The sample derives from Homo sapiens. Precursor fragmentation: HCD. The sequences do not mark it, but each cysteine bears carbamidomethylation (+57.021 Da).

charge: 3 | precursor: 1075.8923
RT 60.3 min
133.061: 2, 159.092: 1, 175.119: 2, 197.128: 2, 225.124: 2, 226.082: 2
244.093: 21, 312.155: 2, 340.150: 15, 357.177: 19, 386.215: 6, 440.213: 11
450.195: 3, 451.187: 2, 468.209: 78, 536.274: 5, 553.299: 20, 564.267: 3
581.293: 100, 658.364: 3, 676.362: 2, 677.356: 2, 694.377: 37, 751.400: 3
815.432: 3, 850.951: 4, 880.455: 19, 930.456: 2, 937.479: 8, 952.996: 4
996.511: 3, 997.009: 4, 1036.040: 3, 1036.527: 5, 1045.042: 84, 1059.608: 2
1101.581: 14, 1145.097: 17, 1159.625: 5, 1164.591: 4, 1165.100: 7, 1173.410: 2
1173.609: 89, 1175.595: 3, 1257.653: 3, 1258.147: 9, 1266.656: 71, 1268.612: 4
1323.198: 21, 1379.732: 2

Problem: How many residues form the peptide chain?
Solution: Length: 29 residues.

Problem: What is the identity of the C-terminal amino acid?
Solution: Arginine, written R.

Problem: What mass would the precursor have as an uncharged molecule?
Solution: The value is 3224.655 Da, the product of (m/z − 1.00728) and 3.

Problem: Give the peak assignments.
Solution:
b5 581.293
y22++ 1173.609
y19++ 1045.042
b4 468.209
y23++ 1266.656
b6 694.377
y24++ 1323.198
int. DQ 244.093
a5 553.299
b7 880.455
int. LDQ 357.177
y21++ 1145.097
b3 340.150
y20++ 1101.581
a4 440.213
b8 937.479
y22-NH3++ 1165.100
y4 386.215
y11 1159.625
y19-NH3++ 1036.527
y17++ 952.996
y18++ isotope 997.009
y15++ 850.951
y12++ 658.364
y14++ 815.432
y13++ 751.400
b4-H2O 450.195
b5-NH3 564.267
y18++ 996.511
y19-H2O++ 1036.040
y23-H2O++ 1257.653
b2 225.124
a2 197.128
b4-NH3 451.187
y25++ 1379.732
b6-H2O 676.362
a3 312.155
b6-NH3 677.356
y1 175.119
imm. W 159.092

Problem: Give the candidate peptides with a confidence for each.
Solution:
1. [Gln->pyro-Glu]-QLDQLLWGSLPSGFAQWRPVAYSQKPGGR (prob. 0.99)

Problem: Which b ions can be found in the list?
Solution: b2, b3, b4, b5, b6, b7 and b8.

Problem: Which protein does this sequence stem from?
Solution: Glycosylated lysosomal membrane protein (GLMP, Q8WWB7), residues 266 to 294.